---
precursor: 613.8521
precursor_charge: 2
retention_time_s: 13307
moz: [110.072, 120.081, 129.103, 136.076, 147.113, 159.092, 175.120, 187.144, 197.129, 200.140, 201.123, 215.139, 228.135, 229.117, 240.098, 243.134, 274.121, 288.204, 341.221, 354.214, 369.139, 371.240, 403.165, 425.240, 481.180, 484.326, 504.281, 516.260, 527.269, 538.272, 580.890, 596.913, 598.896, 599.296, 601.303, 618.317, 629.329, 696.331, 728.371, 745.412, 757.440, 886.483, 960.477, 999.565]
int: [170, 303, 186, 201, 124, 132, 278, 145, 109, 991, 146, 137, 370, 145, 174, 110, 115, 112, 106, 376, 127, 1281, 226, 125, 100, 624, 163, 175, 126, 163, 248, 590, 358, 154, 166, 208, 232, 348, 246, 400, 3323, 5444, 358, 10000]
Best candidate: NILEC[Carbamidomethyl]LIPVR
Est. probability: 99%
Other possibilities: none close
Chemical formula: C54H95N15O15S; Theoretical neutral mass: 1225.6853 Da; Error: +3.6 ppm; Matched intensity: 79%; Bonds covered: 6 of 9; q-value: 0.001; Measured neutral mass: 1225.690 Da; Residues whose order the peaks leave open: N1-I2, C5-L6, P8-V9
Fragment ions:
y8: 999.565
y7: 886.483
y6: 757.440
y3: 371.240
a2: 200.140
y4: 484.326
y3-17: 354.214
b2: 228.135
y1: 175.120
int. LEC[Carbamidomethyl]: 403.165
int. LE-28: 215.139
int. C[Carbamidomethyl]L: 274.121
int. LE: 243.134
int. PV: 197.129
b3: 341.221

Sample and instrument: Species listed for the study: Homo sapiens and Toxoplasma gondii RH. Recorded for this sample: strain: RH AP2XII-1 mAID / AP2XI-2 mAID; material: infected human foreskin fibroblast cells; genotype: AP2XII-1 and AP2XI-2 conditional double knockdown (auxin-inducible degron); treatment: indole-3-acetic acid (AP2 depletion); time: 48 h; medium: DMEM with 10% fetal bovine serum. For digestion, trypsin was used. Instrument for these spectra: Q Exactive HF.